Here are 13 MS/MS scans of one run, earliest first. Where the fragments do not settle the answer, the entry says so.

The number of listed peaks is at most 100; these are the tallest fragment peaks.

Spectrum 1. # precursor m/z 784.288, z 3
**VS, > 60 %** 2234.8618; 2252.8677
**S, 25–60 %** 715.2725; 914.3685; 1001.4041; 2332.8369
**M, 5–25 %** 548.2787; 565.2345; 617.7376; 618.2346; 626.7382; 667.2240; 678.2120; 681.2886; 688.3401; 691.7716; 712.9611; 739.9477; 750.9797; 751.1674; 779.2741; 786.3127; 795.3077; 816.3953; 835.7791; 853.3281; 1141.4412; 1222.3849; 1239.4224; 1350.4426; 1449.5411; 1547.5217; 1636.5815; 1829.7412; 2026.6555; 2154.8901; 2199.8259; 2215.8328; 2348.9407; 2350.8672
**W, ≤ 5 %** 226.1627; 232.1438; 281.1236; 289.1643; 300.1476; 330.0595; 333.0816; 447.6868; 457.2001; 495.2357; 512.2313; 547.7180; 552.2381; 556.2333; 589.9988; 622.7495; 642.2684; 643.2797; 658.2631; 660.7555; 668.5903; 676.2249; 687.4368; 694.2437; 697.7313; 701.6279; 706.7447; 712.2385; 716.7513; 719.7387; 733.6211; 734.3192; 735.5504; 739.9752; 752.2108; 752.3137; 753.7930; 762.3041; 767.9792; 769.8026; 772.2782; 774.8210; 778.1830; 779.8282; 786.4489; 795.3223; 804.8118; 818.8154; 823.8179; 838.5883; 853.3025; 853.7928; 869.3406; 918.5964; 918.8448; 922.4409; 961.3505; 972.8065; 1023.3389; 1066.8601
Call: HLDGEEDGS[Phospho]SDQSQAS[Phospho]GTTGGR
Chance of being right: 0.60
Other candidates: HLDGEEDGSS[Phospho]DQSQAS[Phospho]GTTGGR - 0.35
Too few site-determining ions to place the modification firmly.
Protein's organism: Homo sapiens
Observed mass: 2349.842 Da
Fragment ions (best match): 1001.40 y10, 715.27 y7, 914.37 y9, 548.28 y6, 853.33 b8, 786.31 y8, 1547.52 b14-18, 688.34 y8-98, 1636.58 b15, 667.22 b12-17^2+, 626.74 b12-98^2+, 1350.44 b12, 565.23 y11^2+, 816.40 y9-98, 1222.38 b11, 681.29 b6, 835.78 y16^2+, 556.23 y11-18^2+, 232.14 y2, 289.16 y3, 552.24 b5, 853.30 b16-98^2+, 622.75 y12^2+, 972.81 b18-17^2+, 1023.34 b19-17^2+, 769.80 b15-98^2+

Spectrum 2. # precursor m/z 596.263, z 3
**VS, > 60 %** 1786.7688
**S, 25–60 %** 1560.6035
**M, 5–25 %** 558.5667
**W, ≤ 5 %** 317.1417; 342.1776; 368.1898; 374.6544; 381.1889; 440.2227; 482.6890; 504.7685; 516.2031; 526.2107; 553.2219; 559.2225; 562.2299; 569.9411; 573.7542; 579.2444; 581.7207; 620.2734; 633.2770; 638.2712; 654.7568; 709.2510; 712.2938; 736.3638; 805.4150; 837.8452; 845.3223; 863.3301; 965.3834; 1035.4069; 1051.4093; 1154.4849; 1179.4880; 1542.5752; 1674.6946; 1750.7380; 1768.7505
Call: LLHDEQSTDDSRY[Phospho]K
Chance of being right: 0.98
Chemical formula: C71H112N21O31P
Protein's organism: Homo sapiens
Observed mass: 1785.767 Da
Fragment ions: 1786.77 precursor, 1560.60 y12, 558.57 y13^3+, 1542.58 y12-18, 317.14 y4^2+, 374.65 y5^2+, 1179.49 y9, 526.21 y8^2+, 1051.41 y8, 845.32 y6-18, 633.28 y4, 863.33 y6, 736.36 b6, 1154.48 b10, 482.69 y7^2+, 654.76 y10^2+, 581.72 y9-17^2+

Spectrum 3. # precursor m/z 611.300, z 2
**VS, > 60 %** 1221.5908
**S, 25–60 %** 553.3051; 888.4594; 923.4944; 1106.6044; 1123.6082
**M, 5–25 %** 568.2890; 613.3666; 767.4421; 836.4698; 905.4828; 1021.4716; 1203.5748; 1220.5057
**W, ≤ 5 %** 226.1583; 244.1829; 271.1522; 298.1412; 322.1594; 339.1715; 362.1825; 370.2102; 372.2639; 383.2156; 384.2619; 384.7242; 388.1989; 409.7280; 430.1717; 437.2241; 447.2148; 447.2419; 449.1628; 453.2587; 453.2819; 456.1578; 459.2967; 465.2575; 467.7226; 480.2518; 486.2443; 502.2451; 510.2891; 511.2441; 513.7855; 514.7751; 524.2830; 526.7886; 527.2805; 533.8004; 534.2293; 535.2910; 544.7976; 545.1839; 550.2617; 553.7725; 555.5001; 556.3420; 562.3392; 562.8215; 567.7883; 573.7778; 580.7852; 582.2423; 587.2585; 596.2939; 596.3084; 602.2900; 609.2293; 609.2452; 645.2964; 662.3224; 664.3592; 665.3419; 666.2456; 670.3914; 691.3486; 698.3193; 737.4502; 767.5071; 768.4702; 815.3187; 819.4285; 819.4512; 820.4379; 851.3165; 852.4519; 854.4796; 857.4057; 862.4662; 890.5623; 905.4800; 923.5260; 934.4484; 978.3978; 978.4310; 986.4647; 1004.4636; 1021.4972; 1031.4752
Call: SLSS[Phospho]PGGPSKPK
Chance of being right: 0.80
Other candidates: SLS[Phospho]SPGGPSKPK - 0.20
Too few site-determining ions to place the modification firmly.
Protein's organism: Homo sapiens
Observed mass: 1220.585 Da
Fragment ions (best match): 1221.59 precursor, 923.49 y10-98, 767.44 y8, 613.37 y6, 1021.47 y10, 836.47 y9-98, 568.29 y11^2+ isotope, 372.26 y3, 567.79 y11^2+, 602.29 precursor-18^2+, 666.25 b7, 556.34 y5, 511.24 y10^2+, 609.23 b6, 459.30 y4, 670.39 y7, 978.43 b10, 467.72 y9^2+, 1004.46 y10-17, 934.45 y9

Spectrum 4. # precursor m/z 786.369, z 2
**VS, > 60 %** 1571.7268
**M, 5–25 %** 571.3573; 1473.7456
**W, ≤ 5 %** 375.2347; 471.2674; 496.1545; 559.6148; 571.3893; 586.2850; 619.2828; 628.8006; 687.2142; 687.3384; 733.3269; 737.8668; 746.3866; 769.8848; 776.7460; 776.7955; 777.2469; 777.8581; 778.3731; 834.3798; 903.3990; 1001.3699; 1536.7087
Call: TNTMNGSKS[Phospho]PVISR
Chance of being right: 0.55
Observed mass: 1570.723 Da
Fragment ions: 1571.73 precursor, 571.36 y5, 903.40 b9-98, 1001.37 b9, 777.86 precursor-17^2+, 834.38 b8, 375.23 y3, 619.28 y11-18^2+

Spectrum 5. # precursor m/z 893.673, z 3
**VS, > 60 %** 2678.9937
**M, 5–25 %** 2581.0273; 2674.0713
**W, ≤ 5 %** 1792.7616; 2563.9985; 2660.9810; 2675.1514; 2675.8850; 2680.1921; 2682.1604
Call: no reliable match
Observed mass: 2677.997 Da

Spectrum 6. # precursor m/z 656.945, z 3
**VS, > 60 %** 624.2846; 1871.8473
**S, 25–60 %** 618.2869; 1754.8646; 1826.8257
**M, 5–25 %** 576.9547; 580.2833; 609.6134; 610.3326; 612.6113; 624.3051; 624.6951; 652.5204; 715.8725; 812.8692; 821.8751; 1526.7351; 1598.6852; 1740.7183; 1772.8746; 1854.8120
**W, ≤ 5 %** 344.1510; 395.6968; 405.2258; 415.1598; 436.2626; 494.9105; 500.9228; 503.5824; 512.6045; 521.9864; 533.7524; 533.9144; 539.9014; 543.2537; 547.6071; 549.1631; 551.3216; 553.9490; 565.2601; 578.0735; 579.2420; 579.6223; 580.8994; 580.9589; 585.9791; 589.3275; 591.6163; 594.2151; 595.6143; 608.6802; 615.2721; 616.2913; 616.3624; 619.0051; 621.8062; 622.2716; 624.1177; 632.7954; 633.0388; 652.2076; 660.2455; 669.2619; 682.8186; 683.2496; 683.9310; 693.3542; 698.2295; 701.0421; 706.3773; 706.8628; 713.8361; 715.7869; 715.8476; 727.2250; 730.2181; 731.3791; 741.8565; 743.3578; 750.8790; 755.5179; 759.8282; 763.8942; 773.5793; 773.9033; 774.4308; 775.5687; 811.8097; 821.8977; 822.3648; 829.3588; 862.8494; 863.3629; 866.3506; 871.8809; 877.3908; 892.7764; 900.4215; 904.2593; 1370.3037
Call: DLDTS[Phospho]DRKEDVLSTS[Phospho]K
Chance of being right: 0.45
Other candidates: DLDTS[Phospho]DRKEDVLST[Phospho]SK - 0.30; DLDTS[Phospho]DRKEDVLS[Phospho]TSK - 0.10
Too few site-determining ions to place the modification firmly.
Protein's organism: Homo sapiens
Observed mass: 1967.813 Da
Fragment ions (best match): 624.28 precursor-98^3+, 1740.72 y14, 821.88 y14-98^2+, 621.81 y10^2+, 731.38 y7-98, 616.36 y6-98, 713.84 y12-98^2+, 344.15 b3, 727.23 b6, 415.16 y3, 615.27 y5, 829.36 y7, 669.26 b11-17^2+

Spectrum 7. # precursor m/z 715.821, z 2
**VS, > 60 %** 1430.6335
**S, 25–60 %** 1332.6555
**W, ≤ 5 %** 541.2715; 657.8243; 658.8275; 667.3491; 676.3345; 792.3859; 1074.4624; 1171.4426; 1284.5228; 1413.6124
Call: S[Phospho]ERVSSDGSWLK
Chance of being right: 0.45
Other candidates: SERVS[Phospho]SDGSWLK - 0.40
Too few site-determining ions to place the modification firmly.
Protein's organism: Homo sapiens
Observed mass: 1429.627 Da
Fragment ions (best match): 1430.63 precursor, 1284.52 b11, 1171.44 b10, 541.27 b5-98, 792.39 y7

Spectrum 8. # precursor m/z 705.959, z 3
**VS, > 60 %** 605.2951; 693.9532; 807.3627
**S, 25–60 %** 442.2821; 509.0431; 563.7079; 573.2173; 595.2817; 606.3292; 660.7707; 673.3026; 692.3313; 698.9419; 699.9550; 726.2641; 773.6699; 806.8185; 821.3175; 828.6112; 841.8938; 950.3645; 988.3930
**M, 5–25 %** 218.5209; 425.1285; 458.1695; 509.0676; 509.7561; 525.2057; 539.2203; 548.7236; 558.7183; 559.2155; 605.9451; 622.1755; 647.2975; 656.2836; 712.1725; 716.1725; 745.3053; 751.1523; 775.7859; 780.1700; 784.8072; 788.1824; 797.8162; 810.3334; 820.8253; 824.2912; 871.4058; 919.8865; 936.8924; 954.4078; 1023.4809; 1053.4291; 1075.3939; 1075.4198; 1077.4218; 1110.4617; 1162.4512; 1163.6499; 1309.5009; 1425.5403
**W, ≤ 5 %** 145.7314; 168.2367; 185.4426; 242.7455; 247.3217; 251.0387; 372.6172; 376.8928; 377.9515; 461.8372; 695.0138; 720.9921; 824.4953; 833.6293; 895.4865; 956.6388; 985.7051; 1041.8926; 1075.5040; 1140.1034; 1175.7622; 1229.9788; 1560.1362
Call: DQEKPY[Phospho]FSSFDSGASTNR
Chance of being right: 0.90
Chemical formula: C87H127N24O36P
Protein's organism: Homo sapiens
Observed mass: 2114.855 Da
Fragment ions: 807.36 y8, 605.30 y6, 692.33 y7, 699.96 precursor-18^3+, 673.30 precursor-98^3+, 573.22 b9-17^2+, 988.39 b7, 936.89 y16^2+, 1110.46 y11-18, 1162.45 b9, 824.29 b6-17, 1075.42 b8, 1309.50 b10, 775.79 b13-18^2+, 784.81 b13^2+

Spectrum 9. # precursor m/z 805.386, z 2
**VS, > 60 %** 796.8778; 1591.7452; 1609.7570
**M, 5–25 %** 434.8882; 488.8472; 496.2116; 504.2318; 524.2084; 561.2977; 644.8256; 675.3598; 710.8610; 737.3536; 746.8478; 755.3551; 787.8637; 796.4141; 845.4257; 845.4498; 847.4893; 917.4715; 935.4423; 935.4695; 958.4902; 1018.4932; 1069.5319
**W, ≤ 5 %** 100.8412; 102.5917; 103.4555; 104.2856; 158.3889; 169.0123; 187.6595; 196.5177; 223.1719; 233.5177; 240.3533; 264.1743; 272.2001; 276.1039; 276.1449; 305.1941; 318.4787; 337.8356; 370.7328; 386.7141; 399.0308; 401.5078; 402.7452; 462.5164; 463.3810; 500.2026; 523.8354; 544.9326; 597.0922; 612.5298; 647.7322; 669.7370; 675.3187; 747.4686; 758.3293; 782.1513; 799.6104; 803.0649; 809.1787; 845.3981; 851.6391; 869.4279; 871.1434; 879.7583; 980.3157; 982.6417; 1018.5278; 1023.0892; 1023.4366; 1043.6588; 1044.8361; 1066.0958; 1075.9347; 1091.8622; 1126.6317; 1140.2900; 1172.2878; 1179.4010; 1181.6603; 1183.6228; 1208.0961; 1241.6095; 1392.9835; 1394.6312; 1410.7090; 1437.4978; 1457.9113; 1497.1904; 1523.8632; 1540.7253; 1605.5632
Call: EEQHQLAVTAY[Phospho]LK
Chance of being right: 0.85
Chemical formula: C68H109N18O25P
Protein's organism: Homo sapiens
Observed mass: 1608.757 Da
Fragment ions: 796.88 precursor-17^2+, 845.43 y7, 935.47 b8, 675.32 y5

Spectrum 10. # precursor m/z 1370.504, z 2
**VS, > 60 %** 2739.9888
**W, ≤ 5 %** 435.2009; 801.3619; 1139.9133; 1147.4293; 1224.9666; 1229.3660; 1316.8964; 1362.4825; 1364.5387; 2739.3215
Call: GAYGGGY[Phospho]GGYDDYGGYNDGYGFGSDR
Chance of being right: 0.15
Other candidates: GAYGGGYGGY[Phospho]DDYGGYNDGYGFGSDR - 0.15; GAY[Phospho]GGGYGGYDDYGGYNDGYGFGSDR - 0.15; GAYGGGYGGYDDY[Phospho]GGYNDGYGFGSDR - 0.10
Too few site-determining ions to place the modification firmly.
Observed mass: 2738.993 Da
Fragment ions (best match): 2739.99 precursor, 1364.54 y13, 801.36 y7

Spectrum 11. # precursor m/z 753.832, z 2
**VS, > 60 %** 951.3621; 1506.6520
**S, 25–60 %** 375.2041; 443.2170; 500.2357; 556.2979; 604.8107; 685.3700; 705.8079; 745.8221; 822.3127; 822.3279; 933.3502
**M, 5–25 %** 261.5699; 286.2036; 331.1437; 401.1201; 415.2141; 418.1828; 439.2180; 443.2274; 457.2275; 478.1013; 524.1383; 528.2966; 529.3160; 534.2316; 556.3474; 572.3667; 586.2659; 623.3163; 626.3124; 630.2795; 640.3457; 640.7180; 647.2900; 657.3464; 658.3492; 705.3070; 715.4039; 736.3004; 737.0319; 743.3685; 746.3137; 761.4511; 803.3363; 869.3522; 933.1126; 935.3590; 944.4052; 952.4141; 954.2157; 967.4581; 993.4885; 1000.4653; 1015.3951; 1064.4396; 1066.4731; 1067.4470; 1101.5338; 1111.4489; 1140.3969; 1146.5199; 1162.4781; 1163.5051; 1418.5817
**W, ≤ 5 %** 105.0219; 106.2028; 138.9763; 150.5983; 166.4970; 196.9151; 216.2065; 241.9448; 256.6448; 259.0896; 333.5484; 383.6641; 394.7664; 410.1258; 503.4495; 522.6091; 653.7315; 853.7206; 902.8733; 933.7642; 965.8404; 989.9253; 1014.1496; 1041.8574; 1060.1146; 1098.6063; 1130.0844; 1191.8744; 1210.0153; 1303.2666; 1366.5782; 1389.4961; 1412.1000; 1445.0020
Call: VDDLLESY[Phospho]M[Oxidation]GIR
Chance of being right: 0.90
Chemical formula: C61H100N15O25PS
Observed mass: 1505.649 Da
Fragment ions: 951.36 y7, 1506.65 precursor, 556.30 b5, 933.35 y7-18, 822.33 y6, 443.22 b4, 1064.44 y8, 1015.40 b8

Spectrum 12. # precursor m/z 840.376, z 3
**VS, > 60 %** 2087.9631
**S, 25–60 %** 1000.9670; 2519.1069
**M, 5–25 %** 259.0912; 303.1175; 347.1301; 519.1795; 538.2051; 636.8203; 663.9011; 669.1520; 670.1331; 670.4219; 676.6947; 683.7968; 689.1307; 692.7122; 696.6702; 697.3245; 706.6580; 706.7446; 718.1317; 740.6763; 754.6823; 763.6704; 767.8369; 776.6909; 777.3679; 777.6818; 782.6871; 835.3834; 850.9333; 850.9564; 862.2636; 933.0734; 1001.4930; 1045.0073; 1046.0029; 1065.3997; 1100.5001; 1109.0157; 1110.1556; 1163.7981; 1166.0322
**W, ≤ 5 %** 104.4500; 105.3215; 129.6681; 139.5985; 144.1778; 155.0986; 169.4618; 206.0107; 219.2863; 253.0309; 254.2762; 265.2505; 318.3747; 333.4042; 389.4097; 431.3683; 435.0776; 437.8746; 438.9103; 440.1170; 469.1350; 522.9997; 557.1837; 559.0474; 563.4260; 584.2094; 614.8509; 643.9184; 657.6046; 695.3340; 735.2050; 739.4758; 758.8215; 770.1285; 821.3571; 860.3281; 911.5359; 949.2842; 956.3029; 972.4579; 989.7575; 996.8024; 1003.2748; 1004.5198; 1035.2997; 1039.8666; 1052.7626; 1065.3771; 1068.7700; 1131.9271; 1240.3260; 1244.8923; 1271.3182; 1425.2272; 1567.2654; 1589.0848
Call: [Acetyl]-MEESGY[Phospho]ESVLC[Carbamidomethyl]VKPDVHVYR
Chance of being right: 0.90
Chemical formula: C106H164N27O38PS2
Protein's organism: Homo sapiens
Observed mass: 2518.106 Da
Fragment ions: 2087.96 y17, 2519.11 precursor, 1000.97 y16^2+, 1109.02 y18^2+, 1100.50 y18-17^2+, 636.82 y10^2+, 850.93 y14^2+, 782.69 y19^3+, 519.18 b4, 972.46 y15^2+, 1035.30 b8

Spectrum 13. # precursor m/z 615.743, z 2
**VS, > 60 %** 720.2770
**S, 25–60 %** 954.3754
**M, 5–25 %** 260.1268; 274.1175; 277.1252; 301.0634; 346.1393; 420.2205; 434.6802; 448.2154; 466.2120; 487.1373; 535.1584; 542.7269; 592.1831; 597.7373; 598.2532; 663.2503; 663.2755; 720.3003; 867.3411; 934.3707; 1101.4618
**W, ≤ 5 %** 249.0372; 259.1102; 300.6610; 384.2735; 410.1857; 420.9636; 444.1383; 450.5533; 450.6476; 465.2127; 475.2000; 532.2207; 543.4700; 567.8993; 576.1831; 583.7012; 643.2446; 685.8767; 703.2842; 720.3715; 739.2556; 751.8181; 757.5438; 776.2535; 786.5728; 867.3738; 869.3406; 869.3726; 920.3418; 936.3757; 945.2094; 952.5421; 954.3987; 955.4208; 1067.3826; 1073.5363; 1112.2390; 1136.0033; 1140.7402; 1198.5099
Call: EFSFGY[Phospho]WSK
Chance of being right: 0.90
Chemical formula: C57H72N11O18P
Protein's organism: Homo sapiens
Observed mass: 1229.471 Da
Fragment ions: 720.28 y5, 954.38 y7, 867.34 y6, 663.25 y4, 274.12 int(WS), 420.22 y3, 346.14 b3-18, 487.14 int(GY[Phospho]W), 535.16 int(SFGY[Phospho]), 1101.46 y8, 259.11 b2-18, 936.38 y7-18

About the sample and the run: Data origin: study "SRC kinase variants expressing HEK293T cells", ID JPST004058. Species of origin: Homo sapiens. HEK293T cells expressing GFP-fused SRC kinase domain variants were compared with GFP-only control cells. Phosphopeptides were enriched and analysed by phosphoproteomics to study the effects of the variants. The sample: strain: HEK293T; material: cell lysate; extract: TiO2 phosphopeptide enrichment. Enzyme: trypsin.